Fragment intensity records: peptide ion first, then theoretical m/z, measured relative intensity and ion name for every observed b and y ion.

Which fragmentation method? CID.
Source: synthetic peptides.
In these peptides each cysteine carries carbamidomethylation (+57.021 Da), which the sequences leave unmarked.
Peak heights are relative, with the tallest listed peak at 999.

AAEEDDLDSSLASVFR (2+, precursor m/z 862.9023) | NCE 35
272.124 12 b3
322.187 436 y2
401.167 76 b4
421.256 216 y3
491.254 12 y9^2
508.288 999 y4
516.194 117 b5
579.325 730 y5
605.309 90 y11^2
631.221 181 b6
692.409 359 y6
727.344 430 y13^2
744.305 534 b7
779.441 526 y7
791.865 264 y14^2
827.384 141 y15^2
866.473 47 y8
946.364 229 b9
981.500 747 y9
1033.396 144 b10
1094.584 224 y10
1146.480 285 b11
1209.611 130 y11
1217.517 623 b12
1304.549 165 b13
1324.638 173 y12
1403.617 269 b14
1453.681 79 y13
1550.686 81 b15
1582.723 6 y14

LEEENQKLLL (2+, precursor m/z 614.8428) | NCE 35
243.134 93 b2
245.186 155 y2
358.270 18 y3
364.737 4 y6^2
372.177 36 b3
429.258 4 y7^2
436.211 17 b7^2
486.365 65 y4
492.753 298 b8^2
493.779 78 y8^2
501.219 80 b4
549.295 999 b9^2
558.301 63 y9^2
614.424 3 y5
728.466 65 y6
743.321 90 b6
857.509 40 y7
871.416 102 b7
984.500 510 b8
986.552 133 y8
1097.584 110 b9
1115.594 7 y9

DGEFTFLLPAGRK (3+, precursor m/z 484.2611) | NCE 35
147.113 1 y1
173.056 39 b2
216.140 1 y4^2
264.666 57 y5^2
302.098 114 b3
303.214 14 y2
321.208 42 y6^2
360.235 5 y3
377.750 65 y7^2
431.272 32 y4
449.167 51 b4
451.285 170 y8^2
501.808 601 y9^2
528.325 54 y5
550.214 9 b5
575.343 999 y10^2
639.864 190 y11^2
668.375 24 y12^2
697.283 5 b6
754.493 2 y7
810.367 13 b7
901.562 1 y8
923.451 3 b8

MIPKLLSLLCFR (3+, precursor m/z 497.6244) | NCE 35
175.119 2 y1
241.613 3 y3^2
245.132 114 b2
298.155 22 y4^2
322.187 12 y2
342.185 1 b3
348.727 1 b6^2
354.697 10 y5^2
392.243 3 b7^2
398.213 8 y6^2
448.786 24 b8^2
454.755 2 y7^2
470.280 3 b4
482.218 74 y3
511.297 1 y8^2
575.344 2 y9^2
583.364 1 b5
585.343 4 b10^2
595.302 44 y4
623.871 999 y10^2
658.877 1 b11^2
680.413 25 y11^2
696.448 6 b6
708.386 5 y5
783.480 8 b7
795.418 5 y6
896.564 18 b8
908.502 1 y7
1009.648 2 b9
1021.586 1 y8

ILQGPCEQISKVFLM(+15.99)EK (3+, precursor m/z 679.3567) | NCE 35
212.099 2 y3^2
227.175 41 b2
276.155 3 y2
342.175 9 y5^2
355.234 59 b3
391.709 6 y6^2
412.255 16 b4
423.191 6 y3
455.757 9 y7^2
499.273 30 y8^2
509.308 4 b5
536.275 28 y4
555.815 30 y9^2
619.844 32 y10^2
627.829 9 b11^2
669.339 11 b6
683.343 18 y5
684.366 16 y11^2
764.381 16 y12^2
782.412 30 y6
798.381 19 b7
807.440 7 b14^2
812.907 204 y13^2
841.418 999 y14^2
880.957 11 b15^2
905.447 677 y15^2
910.507 14 y7
926.440 20 b8
945.479 23 b16^2
997.539 45 y8
1039.524 20 b9
1110.623 11 y9
1126.556 4 b10
1238.681 1 y10

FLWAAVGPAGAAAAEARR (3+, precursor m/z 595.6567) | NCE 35
175.119 6 y1
201.632 1 y3^2
261.160 58 b2
266.154 4 y4^2
331.220 5 y2
337.191 1 y6^2
402.257 25 y3
408.228 4 y8^2
436.738 59 y9^2
447.239 61 b3
472.257 30 y10^2
518.276 117 b4
520.783 131 y11^2
531.300 30 y4
549.294 479 y12^2
589.313 168 b5
598.828 3 y13^2
602.337 3 y5
634.347 376 y14^2
669.865 357 y15^2
673.374 16 y6
688.382 228 b6
744.411 13 y7
745.403 50 b7
762.905 999 y16^2
805.926 15 b17^2
815.448 19 y8
819.447 44 y17^2
842.456 16 b8
872.470 13 y9
913.493 6 b9
943.507 8 y10
970.515 4 b10
1040.560 6 y11
1041.552 2 b11
1097.581 1 y12
1112.589 1 b12
1383.706 1 b15

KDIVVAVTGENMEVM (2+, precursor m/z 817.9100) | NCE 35
244.129 20 b2
249.127 34 y2
357.213 57 b3
363.231 19 b7^2
378.169 18 y3
442.266 61 b9^2
456.282 124 b4
509.210 39 y4
555.350 327 b5
623.253 99 y5
626.387 269 b6
629.329 93 b12^2
693.850 447 b13^2
725.456 999 b7
743.385 928 b14^2
752.295 249 y6
809.317 294 y7
826.503 156 b8
883.525 99 b9
910.365 639 y8
1009.433 162 y9
1012.567 130 b10
1080.470 289 y10
1126.610 97 b11
1179.538 117 y11
1257.651 83 b12
1278.607 36 y12
1386.693 130 b13
1391.691 25 y13
1485.762 5 b14
1506.718 18 y14

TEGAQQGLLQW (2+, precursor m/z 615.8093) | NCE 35
205.097 370 y1
231.098 26 b2
288.119 41 b3
333.156 384 y2
359.156 72 b4
446.240 385 y3
487.215 241 b5
559.324 183 y4
615.273 2 b6
672.295 63 b7
744.404 262 y6
785.379 500 b8
872.462 95 y7
898.463 647 b9
943.500 17 y8
1000.521 13 y9
1026.521 999 b10

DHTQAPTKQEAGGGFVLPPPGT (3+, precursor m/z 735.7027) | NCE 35
253.093 2 b2
274.140 16 y3
277.122 2 b5^2
354.141 7 b3
371.193 40 y4
376.172 3 b7^2
468.245 285 y5
482.199 18 b4
504.249 23 b9^2
553.237 37 b5
581.329 23 y6
604.289 27 b11^2
632.799 30 b12^2
650.289 19 b6
661.310 39 b13^2
680.398 30 y7
751.337 8 b7
763.355 45 b15^2
778.409 7 y16^2
812.889 125 b16^2
827.466 15 y8
862.454 19 y18^2
869.431 999 b17^2
879.432 6 b8
884.488 5 y9
917.958 55 b18^2
926.484 9 y19^2
941.509 7 y10
966.484 69 b19^2
998.531 17 y11
1007.490 4 b9
1043.521 32 b21^2
1045.537 2 y21^2
1069.568 3 y12
1136.533 7 b10
1207.570 2 b11
1264.592 1 b12
1737.855 1 b17

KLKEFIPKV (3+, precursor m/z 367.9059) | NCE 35
118.086 51 y1
172.121 37 y3^2
228.663 21 y4^2
242.186 61 b2
246.181 25 y2
250.166 17 b4^2
302.197 28 y5^2
323.700 77 b5^2
343.234 999 y3
370.281 5 b3
380.242 173 b6^2
428.768 33 b7^2
430.766 45 y7^2
456.318 75 y4
487.308 288 y8^2
499.324 15 b4
603.386 54 y5
646.392 19 b5
732.429 19 y6
759.476 50 b6
856.529 6 b7
860.524 1 y7

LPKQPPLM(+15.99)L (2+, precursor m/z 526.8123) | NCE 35
211.144 54 b2
234.152 2 b4^2
279.137 74 y2
331.205 1 b6^2
339.239 78 b3
387.747 15 b7^2
392.221 19 y3
421.744 7 y7^2
461.265 325 b8^2
467.298 250 b4
470.270 999 y8^2
489.274 98 y4
564.350 52 b5
586.327 387 y5
661.403 15 b6
714.385 40 y6
774.487 116 b7
842.480 146 y7
921.523 14 b8
939.533 55 y8

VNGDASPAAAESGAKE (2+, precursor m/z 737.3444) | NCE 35
214.119 12 b2
271.140 10 b3
276.155 50 y2
347.193 10 y3
386.167 43 b4
404.214 38 y4
417.204 5 y9^2
457.204 37 b5
465.730 12 y10^2
491.246 170 y5
509.246 122 y11^2
544.236 86 b6
602.278 29 y13^2
620.289 153 y6
630.789 70 y14^2
641.289 13 b7
663.818 111 b15^2
687.810 102 y15^2
691.326 194 y7
712.326 32 b8
762.363 100 y8
783.363 102 b9
833.400 33 y9
854.400 48 b10
930.453 999 y10
983.443 70 b11
1017.485 377 y11
1070.475 38 b12
1088.522 150 y12
1127.496 11 b13
1198.533 96 b14
1203.549 42 y13
1260.570 132 y14
1326.628 4 b15
1374.613 2 y15

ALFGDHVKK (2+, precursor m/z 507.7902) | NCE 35
147.113 29 y1
185.128 114 b2
256.171 3 y4^2
275.208 85 y2
313.685 8 y5^2
321.156 18 b6^2
332.197 47 b3
342.195 21 y6^2
370.690 1 b7^2
374.276 44 y3
389.218 14 b4
415.730 999 y7^2
434.737 16 b8^2
472.272 172 y8^2
504.245 1 b5
511.335 170 y4
626.362 52 y5
641.304 53 b6
683.383 350 y6
740.373 168 b7
830.452 509 y7
868.468 228 b8
943.536 3 y8

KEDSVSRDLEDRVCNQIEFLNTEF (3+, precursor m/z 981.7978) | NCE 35
280.140 1 b5^2
295.129 6 y2
323.656 1 b6^2
373.172 17 b3
396.177 14 y3
459.220 18 b8^2
460.204 10 b4
510.219 38 y4
515.762 10 b9^2
559.272 10 b5
580.283 17 b10^2
623.304 24 y5
637.797 68 b11^2
646.304 34 b6
715.847 42 b12^2
765.381 70 b13^2
770.372 40 y6
802.405 52 b7
835.404 37 y13^2
845.397 80 b14^2
899.415 177 y7
902.418 91 b15^2
917.432 169 b8
957.439 41 y15^2
966.447 120 b16^2
1012.499 11 y8
1013.981 31 y16^2
1022.989 264 b17^2
1030.516 13 b9
1071.494 14 y17^2
1087.511 689 b18^2
1140.557 13 y9
1149.545 20 y18^2
1159.559 29 b10
1161.045 576 b19^2
1193.061 25 y19^2
1217.587 999 b20^2
1242.595 14 y20^2
1254.600 16 y10
1274.586 573 b11
1274.608 573 b21^2
1325.132 101 b22^2
1343.624 86 y22^2
1389.654 117 b23^2
1408.146 117 y23^2
1414.631 23 y11
1430.687 7 b12
1513.699 8 y12
1529.755 5 b13
1669.800 19 y13
1784.827 6 y14
1931.888 1 b16